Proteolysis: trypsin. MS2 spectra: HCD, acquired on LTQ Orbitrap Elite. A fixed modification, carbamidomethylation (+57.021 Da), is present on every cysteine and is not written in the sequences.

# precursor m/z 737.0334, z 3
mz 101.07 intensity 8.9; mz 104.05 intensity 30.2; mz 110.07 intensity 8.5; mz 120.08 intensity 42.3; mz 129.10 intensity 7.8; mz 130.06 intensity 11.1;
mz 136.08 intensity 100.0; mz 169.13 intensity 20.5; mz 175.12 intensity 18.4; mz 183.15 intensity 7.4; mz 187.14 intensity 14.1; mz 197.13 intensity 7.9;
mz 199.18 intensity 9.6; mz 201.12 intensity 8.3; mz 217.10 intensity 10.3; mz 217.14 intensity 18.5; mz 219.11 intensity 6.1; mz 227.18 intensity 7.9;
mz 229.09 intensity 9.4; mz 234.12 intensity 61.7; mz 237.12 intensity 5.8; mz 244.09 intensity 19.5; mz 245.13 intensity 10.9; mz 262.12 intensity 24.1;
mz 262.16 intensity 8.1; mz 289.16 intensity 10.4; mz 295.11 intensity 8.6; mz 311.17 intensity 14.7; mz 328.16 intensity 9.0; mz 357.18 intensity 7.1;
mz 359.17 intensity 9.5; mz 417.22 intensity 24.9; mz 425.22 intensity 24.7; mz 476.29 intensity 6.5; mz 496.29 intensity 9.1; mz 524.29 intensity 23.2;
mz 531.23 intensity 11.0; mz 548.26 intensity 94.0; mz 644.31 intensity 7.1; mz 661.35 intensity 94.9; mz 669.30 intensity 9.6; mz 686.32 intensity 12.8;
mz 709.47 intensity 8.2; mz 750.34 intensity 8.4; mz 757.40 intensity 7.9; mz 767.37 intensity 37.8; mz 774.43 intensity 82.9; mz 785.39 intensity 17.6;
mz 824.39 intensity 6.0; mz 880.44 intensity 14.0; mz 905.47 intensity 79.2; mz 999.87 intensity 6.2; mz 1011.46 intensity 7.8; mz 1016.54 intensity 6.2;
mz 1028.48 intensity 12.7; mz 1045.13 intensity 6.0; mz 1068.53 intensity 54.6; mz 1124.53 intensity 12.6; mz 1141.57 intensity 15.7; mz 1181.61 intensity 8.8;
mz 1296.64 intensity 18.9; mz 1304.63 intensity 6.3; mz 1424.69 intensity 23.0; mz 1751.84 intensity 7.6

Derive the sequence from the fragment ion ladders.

Precursor m/z 737.0334, charge 3+, neutral mass 2208.078 Da.

y ions, from the C-terminus, starting at water plus a proton (19.018):
y1 175.12: +156.10 = R
y2 289.16: +114.04 = N
y3 417.22: +128.06 = Q
y4 548.26: +131.04 = M
y5 661.35: +113.09 = L/I
y6 774.43: +113.08 = L/I
y7 905.47: +131.04 = M
y8 1068.53: +163.06 = Y
y9 1181.61: +113.08 = L/I
y10 1296.64: +115.03 = D
y11 1424.69: +128.05 = Q
y ion 1751.84: +327.15 = a gap, left open
The gap from the last y ion to the whole peptide (MH+) is 457.25, which corresponds to a gap, left open

b series | from N-terminus | start H+ (1.007):
b2 262.12: +261.11 = possibly F + N
b3 359.17: +97.05 = P
b ion 686.32: +327.15 = a gap, left open
b ion 785.39: +99.07 = V
b ion 1028.48: +243.09 = possibly D + Q, or E + N, or G + W
b ion 1141.57: +113.09 = L/I
b ion 1304.63: +163.06 = Y

From b 359.17, y 1751.84 and the neutral mass: 99.08 = V
From b 686.32, y 1751.84 and the neutral mass: 228.07 = possibly N + N

Partial sequence: <261.11>PV<228.07>VQDLYMLLMQNR. Read L as L or I.

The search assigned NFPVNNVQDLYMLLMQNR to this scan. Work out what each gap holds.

NF accounts for the 261.11 gap (calc. 261.111).
NN accounts for the 228.07 gap (calc. 228.086).
The whole peptide comes to 2208.082 Da, against 2208.078 measured.

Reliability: 99%
What each peak is: immonium Q at 101.07, immonium M at 104.05, immonium F at 120.08, immonium Y at 136.08, int. PV-CO at 169.13, y1 at 175.12, int. PV at 197.13, int. LL-CO at 199.18, int. ML-CO at 217.14, int. LL at 227.18, int. NN at 229.09, a2 at 234.12, int. QD at 244.09, int. ML at 245.13, b2 at 262.12, y2 at 289.16, int. YM at 295.11, int. PVN at 311.17, int. VNN at 328.16, int. QDL at 357.18, b3 at 359.17, y3 at 417.22, int. PVNN at 425.22, int. PVNNV at 524.29, y4-NH3 at 531.23, y4 at 548.26, y5-NH3 at 644.31, y5 at 661.35, b6-NH3 at 669.30, b6 at 686.32, y6-NH3 at 757.40, y6 at 774.43, b7 at 785.39, y7 at 905.47, b9-NH3 at 1011.46, b9 at 1028.48, y8 at 1068.53, b10-NH3 at 1124.53, b10 at 1141.57, y9 at 1181.61, y10 at 1296.64, b11 at 1304.63, y11 at 1424.69, y14 at 1751.84